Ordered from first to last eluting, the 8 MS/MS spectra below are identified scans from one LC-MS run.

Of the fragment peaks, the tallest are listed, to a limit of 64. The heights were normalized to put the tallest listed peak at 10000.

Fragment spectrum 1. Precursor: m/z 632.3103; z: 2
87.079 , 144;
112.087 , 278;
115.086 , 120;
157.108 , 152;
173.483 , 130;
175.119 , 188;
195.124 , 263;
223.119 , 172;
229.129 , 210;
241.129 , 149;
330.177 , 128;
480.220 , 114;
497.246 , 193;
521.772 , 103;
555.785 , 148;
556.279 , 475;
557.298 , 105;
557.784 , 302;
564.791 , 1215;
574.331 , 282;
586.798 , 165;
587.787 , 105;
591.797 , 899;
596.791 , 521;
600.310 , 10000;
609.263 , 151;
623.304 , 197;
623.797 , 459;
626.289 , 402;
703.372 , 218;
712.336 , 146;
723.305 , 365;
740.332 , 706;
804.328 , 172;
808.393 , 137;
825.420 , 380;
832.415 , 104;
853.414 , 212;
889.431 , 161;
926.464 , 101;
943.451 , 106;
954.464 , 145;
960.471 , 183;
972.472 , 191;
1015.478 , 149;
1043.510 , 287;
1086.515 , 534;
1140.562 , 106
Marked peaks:
112.087	imm(R-NH3)
229.129	y2-NH3
330.177	y3-NH3
497.246	b4-CH4SO
557.298	y5-NH3
574.331	y5
587.787	b9 2+
600.310	prec-CH4SO 2+
623.304	prec-H2O 2+
623.797	prec-NH3 2+
626.289	b5-CH4SO
703.372	y6
740.332	b6-CH4SO
804.328	b6
832.415	y7
853.414	b7-CH4SO
943.451	y8-NH3
954.464	b8-CH4SO
960.471	y8
1043.510	y9-CH4SO
Best hit: RM(+15.99)QEENITRA
Confidence: 0.90
Not ruled out: none close
Chemical formula: C49H86N18O19S | Protein match: DNA-directed RNA polymerases I, II, and III subunit RPABC1 (POLR2E, P19388) | Protein's organism: Homo sapiens

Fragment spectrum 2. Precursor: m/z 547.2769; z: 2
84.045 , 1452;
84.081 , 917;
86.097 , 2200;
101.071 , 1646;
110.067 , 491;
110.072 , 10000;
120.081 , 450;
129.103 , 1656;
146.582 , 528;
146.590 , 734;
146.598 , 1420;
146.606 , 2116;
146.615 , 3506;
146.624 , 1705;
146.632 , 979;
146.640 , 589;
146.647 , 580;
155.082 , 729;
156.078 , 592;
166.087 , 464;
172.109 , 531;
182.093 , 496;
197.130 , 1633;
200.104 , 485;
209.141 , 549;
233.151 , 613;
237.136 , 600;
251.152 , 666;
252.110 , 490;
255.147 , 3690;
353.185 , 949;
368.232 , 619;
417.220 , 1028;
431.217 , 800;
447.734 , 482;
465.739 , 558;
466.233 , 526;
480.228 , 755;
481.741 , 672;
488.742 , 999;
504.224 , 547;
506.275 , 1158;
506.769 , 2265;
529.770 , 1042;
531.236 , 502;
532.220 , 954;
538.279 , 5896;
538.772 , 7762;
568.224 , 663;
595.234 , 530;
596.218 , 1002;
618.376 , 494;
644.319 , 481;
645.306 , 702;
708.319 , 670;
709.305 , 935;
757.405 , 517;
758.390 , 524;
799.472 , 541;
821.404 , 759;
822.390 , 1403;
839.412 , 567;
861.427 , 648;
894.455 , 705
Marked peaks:
84.045	imm(E-H2O)
86.097	imm(L/I)
101.071	a1
110.072	imm(H)
172.109	a2
182.093	b2-H2O
200.104	b2
237.136	y2-H2O
251.152	HL internal
255.147	y2
368.232	y3
447.734	y7 2+
480.228	b8-NH3 2+
488.742	b8 2+
538.279	prec-H2O 2+
538.772	prec-NH3 2+
595.234	b5-H2O
596.218	b5-NH3
618.376	y5
708.319	b6-H2O
709.305	b6-NH3
821.404	b7-H2O
822.390	b7-NH3
839.412	b7
894.455	y7
Best hit: QAM(+15.99)EHLIHV
Confidence: 0.99
Not ruled out: none close
Chemical formula: C47H76N14O14S | Protein match: General vesicular transport factor p115 (USO1, O60763) | Protein's organism: Homo sapiens

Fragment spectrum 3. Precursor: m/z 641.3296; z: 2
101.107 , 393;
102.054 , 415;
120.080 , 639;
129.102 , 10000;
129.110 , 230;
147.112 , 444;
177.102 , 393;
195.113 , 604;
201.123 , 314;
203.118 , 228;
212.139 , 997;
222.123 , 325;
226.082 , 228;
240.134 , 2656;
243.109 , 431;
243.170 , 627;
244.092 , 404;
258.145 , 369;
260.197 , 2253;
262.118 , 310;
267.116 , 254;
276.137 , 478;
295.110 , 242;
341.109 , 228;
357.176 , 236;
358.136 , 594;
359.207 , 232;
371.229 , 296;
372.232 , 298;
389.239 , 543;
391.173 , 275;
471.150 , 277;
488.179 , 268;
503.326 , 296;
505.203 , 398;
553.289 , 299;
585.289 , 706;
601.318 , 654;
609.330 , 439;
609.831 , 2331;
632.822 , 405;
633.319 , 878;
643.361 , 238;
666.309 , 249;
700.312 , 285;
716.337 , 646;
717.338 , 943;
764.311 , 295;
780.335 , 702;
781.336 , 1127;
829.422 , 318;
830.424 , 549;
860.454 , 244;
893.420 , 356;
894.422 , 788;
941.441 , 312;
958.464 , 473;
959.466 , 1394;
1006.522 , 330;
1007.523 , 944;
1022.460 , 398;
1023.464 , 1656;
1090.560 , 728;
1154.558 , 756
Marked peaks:
101.107	a1
102.054	imm(E)
120.080	imm(F)
212.139	b2-CH4SO
243.170	y2-NH3
260.197	y2
276.137	b2
359.207	b3-CH4SO
371.229	y3-H2O
389.239	y3
609.330	prec-CH4SO 2+
632.822	prec-NH3 2+
716.337	b6-CH4SO
780.335	b6
829.422	b7-CH4SO
893.420	b7
958.464	b8-CH4SO
1006.522	y8
1022.460	b8
Best hit: KM(+15.99)FNQDIEKL
Confidence: 0.90
Not ruled out: none close
Chemical formula: C56H92N14O18S | Protein match: Interferon-induced GTP-binding protein Mx2 (MX2, P20592) | Protein's organism: Homo sapiens

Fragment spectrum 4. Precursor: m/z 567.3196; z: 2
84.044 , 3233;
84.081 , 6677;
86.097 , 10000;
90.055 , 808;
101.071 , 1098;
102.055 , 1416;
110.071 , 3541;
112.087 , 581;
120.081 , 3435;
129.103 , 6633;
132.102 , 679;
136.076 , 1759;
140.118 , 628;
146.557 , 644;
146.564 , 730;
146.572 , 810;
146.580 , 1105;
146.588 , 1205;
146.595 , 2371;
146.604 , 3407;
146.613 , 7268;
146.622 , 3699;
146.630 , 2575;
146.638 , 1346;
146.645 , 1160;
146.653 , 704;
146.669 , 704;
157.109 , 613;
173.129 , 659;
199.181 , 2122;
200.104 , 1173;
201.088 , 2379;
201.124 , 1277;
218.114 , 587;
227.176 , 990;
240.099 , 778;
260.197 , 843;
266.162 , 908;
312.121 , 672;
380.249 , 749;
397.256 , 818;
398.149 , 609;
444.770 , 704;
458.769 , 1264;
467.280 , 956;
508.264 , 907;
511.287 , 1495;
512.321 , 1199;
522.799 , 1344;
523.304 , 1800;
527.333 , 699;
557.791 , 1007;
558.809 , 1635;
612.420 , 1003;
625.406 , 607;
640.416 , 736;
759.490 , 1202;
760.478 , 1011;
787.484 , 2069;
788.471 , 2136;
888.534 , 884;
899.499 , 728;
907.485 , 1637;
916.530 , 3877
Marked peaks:
84.044	imm(E-H2O)
84.081	imm(K-NH3)
86.097	imm(L/I)
90.055	y1
101.071	imm(Q)
102.055	imm(E)
112.087	imm(R-NH3)
120.081	imm(F)
200.104	y2-H2O
201.088	y2-NH3
218.114	y2
458.769	b7 2+
512.321	LREL internal
522.799	b8 2+
527.333	b4
558.809	prec-NH3 2+
612.420	a5
640.416	b5
759.490	a6
787.484	b6
888.534	a7
899.499	b7-NH3
916.530	b7
Best hit: KLRELFEQA
Confidence: 0.99
Not ruled out: none close
Chemical formula: C51H84N14O15 | Protein match: Nuclear valosin-containing protein-like (NVL, O15381) | Protein's organism: Homo sapiens

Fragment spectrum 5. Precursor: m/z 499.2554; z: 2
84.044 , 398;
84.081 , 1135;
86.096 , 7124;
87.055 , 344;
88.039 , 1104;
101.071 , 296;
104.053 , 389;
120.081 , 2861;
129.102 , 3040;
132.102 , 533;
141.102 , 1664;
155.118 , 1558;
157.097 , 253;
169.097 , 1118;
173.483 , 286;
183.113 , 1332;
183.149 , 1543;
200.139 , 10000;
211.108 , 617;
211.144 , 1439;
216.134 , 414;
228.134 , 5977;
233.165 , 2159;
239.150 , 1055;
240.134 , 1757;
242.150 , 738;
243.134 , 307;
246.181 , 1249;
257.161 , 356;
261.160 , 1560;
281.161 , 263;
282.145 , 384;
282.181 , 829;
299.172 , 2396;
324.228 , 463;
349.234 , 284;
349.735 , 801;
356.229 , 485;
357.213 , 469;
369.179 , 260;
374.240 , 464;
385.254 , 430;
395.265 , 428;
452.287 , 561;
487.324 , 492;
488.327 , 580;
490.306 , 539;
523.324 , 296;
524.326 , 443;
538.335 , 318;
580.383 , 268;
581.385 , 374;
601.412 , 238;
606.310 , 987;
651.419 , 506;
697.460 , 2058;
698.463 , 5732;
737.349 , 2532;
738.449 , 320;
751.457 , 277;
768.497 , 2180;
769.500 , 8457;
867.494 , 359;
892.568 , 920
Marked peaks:
84.081	imm(K-NH3)
86.096	imm(L/I)
88.039	imm(D)
104.053	imm(M)
120.081	imm(F)
132.102	y1
233.165	a2
261.160	b2
357.213	y3-H2O
369.179	y7 2+
606.310	y6
737.349	y7
Best hit: FLMGSSKDL
Confidence: 0.90
Not ruled out: none close
Chemical formula: C44H72N10O14S | Protein match: Diacylglycerol kinase zeta (DGKZ, Q13574) | Protein's organism: Homo sapiens
Looks chimeric with: NIAPIIQKV, charge 2, m/z 498.32; its peaks: b2 228.134, y2 246.181, b3 299.172, y3 374.240, y4 487.324, y6 697.460, y7 768.497

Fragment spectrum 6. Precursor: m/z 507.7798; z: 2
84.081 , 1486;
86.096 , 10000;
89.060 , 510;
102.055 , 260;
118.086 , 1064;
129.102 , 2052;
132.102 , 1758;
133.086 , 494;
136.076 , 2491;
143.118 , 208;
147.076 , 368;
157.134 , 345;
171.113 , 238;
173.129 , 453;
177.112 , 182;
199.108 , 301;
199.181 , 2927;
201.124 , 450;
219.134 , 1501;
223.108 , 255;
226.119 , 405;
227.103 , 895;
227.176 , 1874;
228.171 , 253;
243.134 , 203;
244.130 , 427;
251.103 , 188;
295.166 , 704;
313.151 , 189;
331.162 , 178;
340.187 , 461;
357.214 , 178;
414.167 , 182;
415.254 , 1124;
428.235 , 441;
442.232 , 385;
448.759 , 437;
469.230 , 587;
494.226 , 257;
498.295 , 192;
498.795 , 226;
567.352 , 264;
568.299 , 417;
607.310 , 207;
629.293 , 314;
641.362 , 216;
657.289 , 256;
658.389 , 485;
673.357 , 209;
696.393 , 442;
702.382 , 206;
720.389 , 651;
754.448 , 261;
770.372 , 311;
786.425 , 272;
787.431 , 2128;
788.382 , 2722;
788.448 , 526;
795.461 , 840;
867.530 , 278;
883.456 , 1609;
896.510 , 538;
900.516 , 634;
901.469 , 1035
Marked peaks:
84.081	imm(K-NH3)
86.096	imm(L/I)
132.102	y1
136.076	imm(Y)
199.181	a2
223.108	SY-CO internal
227.176	b2
244.130	DK internal
251.103	SY internal
295.166	y2
313.151	DKS-H2O internal
331.162	DKS internal
357.214	LDK internal
414.167	SYY internal
442.232	b7 2+
494.226	DKSY internal
673.357	y5
702.382	b6-H2O
720.389	b6
770.372	y6-H2O
788.382	y6
883.456	b7
901.469	y7
Best hit: ILDKSYYL
Confidence: 0.99
Not ruled out: none close
Chemical formula: C49H75N9O14 | Protein match: Intraflagellar transport protein 74 homolog (IFT74, Q96LB3) | Protein's organism: Homo sapiens
Looks chimeric with: KVPEIEVTV, charge 2, m/z 507.30; its peaks: y1 118.086, y2 219.134, b2 228.171, b5 567.352, b6 696.393, y7 786.425, b7 795.461, b8 896.510

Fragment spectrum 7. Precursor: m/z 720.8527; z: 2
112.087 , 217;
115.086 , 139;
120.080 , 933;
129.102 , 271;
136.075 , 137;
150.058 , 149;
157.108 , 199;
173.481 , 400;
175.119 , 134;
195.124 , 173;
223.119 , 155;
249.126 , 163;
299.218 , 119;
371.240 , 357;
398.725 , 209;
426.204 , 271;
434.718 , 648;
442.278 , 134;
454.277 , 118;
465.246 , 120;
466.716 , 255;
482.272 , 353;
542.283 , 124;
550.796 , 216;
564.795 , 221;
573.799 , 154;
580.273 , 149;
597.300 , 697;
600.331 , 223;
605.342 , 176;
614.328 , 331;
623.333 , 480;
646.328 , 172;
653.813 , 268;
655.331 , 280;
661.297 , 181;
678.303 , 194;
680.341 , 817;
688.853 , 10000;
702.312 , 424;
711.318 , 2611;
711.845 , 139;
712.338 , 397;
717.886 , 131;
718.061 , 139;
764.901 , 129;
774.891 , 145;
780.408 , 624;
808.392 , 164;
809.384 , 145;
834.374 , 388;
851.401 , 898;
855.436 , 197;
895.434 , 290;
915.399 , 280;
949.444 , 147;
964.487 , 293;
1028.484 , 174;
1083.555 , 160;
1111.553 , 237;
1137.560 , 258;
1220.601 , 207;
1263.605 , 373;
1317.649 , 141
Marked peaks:
112.087	imm(R-NH3)
120.080	imm(F)
150.058	y1
249.126	y2
466.716	b7 2+
482.272	b4-CH4SO
597.300	b5-CH4SO
646.328	b10 2+
661.297	b5
688.853	prec-CH4SO 2+
711.845	prec-H2O 2+
712.338	prec-NH3 2+
780.408	y6
895.434	y7
915.399	b7-NH3
1028.484	b8-NH3
1137.560	y9
1220.601	y10-CH4SO
Best hit: RM(+15.99)LEDRDLFVM
Confidence: 0.90
Not ruled out: none close
Chemical formula: C61H101N17O19S2 | Protein match: Eukaryotic translation initiation factor 3 subunit A (EIF3A, Q14152) | Protein's organism: Homo sapiens

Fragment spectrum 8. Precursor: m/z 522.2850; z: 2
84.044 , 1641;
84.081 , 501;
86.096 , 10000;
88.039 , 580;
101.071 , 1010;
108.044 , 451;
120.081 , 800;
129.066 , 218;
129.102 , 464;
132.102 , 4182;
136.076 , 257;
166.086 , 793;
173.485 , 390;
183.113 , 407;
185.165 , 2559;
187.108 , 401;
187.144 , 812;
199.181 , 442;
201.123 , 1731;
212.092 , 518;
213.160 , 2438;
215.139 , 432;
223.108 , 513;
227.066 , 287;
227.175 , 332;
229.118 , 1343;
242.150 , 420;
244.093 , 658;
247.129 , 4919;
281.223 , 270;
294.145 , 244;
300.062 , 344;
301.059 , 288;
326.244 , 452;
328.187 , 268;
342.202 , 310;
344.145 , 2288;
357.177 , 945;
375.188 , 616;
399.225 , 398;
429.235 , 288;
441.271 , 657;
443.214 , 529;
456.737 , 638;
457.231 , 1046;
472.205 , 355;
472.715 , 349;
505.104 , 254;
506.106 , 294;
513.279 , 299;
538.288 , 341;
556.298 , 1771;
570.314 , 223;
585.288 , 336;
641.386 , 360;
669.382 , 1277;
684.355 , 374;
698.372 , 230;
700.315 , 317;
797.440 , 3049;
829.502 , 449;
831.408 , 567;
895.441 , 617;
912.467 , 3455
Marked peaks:
84.044	imm(Q-NH3)
86.096	imm(L/I)
88.039	imm(D)
101.071	imm(Q)
132.102	y1
185.165	a2
199.181	LL-CO internal
213.160	b2
227.175	LL internal
229.118	y2-H2O
242.150	LQ internal
244.093	QD internal
247.129	y2
326.244	b3
342.202	LLD internal
344.145	LDD internal
357.177	y3-H2O
375.188	y3
441.271	b4
457.231	LLDD internal
472.205	DDLQ internal
513.279	prec-H2O 2+
538.288	b5-H2O
556.298	b5
585.288	y5-H2O
641.386	a6
669.382	b6
700.315	y6-H2O
797.440	b7
831.408	y7
895.441	b8-NH3
912.467	b8
Best hit: VLLDDLQDL
Confidence: 0.99
Not ruled out: none close
Chemical formula: C46H78N10O17 | Protein match: Coiled-coil alpha-helical rod protein 1 (CCHCR1, Q8TD31) | Protein's organism: Homo sapiens

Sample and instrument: This one is from Homo sapiens. Conditions of this sample: run type: fraction series; strain: SK-N-MC expressing HLA-A*02:01; material: cells; health: Ewing sarcoma; treatment: interferon gamma; dose: 100 IU/mL; time: 24 h; extract: HLA class I peptides (bb7.2 immunoprecipitation); fraction: 10. The peptides were analyzed without enzymatic digestion. Mass spectrometer Orbitrap Fusion, fragmentation HCD.